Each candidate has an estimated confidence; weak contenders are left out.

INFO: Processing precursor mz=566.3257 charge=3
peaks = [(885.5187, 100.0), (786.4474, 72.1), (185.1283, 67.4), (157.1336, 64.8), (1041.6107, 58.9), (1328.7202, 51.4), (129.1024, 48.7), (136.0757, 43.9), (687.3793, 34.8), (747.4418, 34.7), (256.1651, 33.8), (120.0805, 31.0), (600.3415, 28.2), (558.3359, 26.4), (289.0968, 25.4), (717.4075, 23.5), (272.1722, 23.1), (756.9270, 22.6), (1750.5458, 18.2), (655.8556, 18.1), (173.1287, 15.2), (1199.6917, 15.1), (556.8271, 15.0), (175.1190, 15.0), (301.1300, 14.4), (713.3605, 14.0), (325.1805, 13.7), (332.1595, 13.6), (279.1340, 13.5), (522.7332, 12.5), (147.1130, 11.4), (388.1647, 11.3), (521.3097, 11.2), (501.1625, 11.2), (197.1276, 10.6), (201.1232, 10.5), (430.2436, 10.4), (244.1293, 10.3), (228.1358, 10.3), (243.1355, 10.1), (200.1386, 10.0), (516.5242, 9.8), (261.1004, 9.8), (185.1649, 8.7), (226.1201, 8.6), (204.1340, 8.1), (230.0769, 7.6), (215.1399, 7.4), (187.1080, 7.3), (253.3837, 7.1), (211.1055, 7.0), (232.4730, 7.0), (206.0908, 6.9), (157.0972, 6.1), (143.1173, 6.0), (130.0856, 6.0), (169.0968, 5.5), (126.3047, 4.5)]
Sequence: IAALESAGVVVEKSPAR (secure, 99%)
Precursor error: +2.0 ppm
Explained intensity: 63%
Protein: Succinate--CoA ligase [ADP-forming] subunit alpha, mitochondrial (LSC1, Q5A8X6)
Position in protein: 292-308
Taxon: Candida albicans
Precursor neutral mass: 1695.955 Da
Interpreted peaks:
- 129.1024: int(GV-28)
- 157.0972: int(GV)
- 157.1336: a(2)
- 169.0968: int(PA)
- 175.1190: y(1)
- 185.1283: b(2)
- 215.1399: int(LE-28)
- 228.1358: int(AGV)
- 243.1355: int(LE)
- 256.1651: b(3)
- 430.2436: y(4)
- 521.3097: y(10)^2+
- 556.8271: y(11)^2+
- 558.3359: y(5)
- 600.3415: y(12)^2+
- 655.8556: y(13)-18^2+
- 687.3793: y(6)
- 717.4075: b(15)-18^2+
- 756.9270: y(15)^2+
- 786.4474: y(7)
- 885.5187: y(8)
- 1041.6107: y(10)
- 1199.6917: y(12)
- 1328.7202: y(13)

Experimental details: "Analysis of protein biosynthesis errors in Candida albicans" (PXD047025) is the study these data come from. The material is from Candida albicans. Recorded for this sample: strain: T0; genotype: wild type; material: cells; medium: YPD; time: exponential phase (OD 1.0-1.5). Protein digestion was performed with trypsin. Source instrument: Q Exactive.